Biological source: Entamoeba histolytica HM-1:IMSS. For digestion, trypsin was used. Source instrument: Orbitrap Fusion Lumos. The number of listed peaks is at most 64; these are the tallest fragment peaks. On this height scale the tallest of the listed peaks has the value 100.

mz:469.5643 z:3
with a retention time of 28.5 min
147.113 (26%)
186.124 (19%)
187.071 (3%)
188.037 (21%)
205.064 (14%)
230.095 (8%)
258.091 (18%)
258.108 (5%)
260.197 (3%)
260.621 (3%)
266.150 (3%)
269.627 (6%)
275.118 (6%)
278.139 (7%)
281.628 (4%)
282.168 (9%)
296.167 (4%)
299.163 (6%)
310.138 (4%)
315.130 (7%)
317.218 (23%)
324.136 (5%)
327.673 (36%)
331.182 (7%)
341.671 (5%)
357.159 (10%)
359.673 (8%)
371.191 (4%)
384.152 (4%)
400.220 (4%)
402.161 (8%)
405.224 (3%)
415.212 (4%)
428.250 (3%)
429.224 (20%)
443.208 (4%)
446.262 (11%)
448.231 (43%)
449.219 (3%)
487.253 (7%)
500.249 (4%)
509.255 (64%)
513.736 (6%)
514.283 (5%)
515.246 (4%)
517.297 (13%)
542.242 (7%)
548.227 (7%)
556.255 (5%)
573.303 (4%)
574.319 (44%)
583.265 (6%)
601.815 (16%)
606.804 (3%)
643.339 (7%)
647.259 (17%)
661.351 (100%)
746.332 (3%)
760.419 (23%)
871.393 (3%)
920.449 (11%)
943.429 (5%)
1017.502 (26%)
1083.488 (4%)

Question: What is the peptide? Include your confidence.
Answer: GM(ox)GKPC(cam)VSGAEGIK
Match confidence: high, 99%
Other candidates: n/a

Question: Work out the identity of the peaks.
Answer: y1 147.113 | int(GK) 186.124 | int(EG) 187.071 | b2 205.064 | int(PC(cam)-28) 230.095 | int(PC(cam)) 258.091 | int(GAE) 258.108 | y2 260.197 | b6-18^2 315.130 | y3 317.218 | b6^2 324.136 | y7^2 331.182 | int(PC(cam)V) 357.159 | int(AEGI) 371.191 | y4-18 428.250 | int(GKPC(cam)) 443.208 | y4 446.262 | parent-64^3 448.231 | y10-18^2 500.249 | y10^2 509.255 | y5 517.297 | y11^2 573.303 | y6 574.319 | b6-64 583.265 | y12^2 601.815 | y7-18 643.339 | b6 647.259 | y7 661.351 | b7 746.332 | y8 760.419 | y9 920.449 | y10 1017.502 | b12-64 1083.488

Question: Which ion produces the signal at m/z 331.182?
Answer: For m/z 331.182, the assignment is y7^2: the last 7 residues (SGAEGIK), charge 2+.

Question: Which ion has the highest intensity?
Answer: m/z 661.351 is y7: the last 7 residues (SGAEGIK), charge 1+.

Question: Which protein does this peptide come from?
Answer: Pyruvate, phosphate dikinase (PPDK, P37213), residues 461 to 474.

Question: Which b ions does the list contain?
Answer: b2, b6 and b7.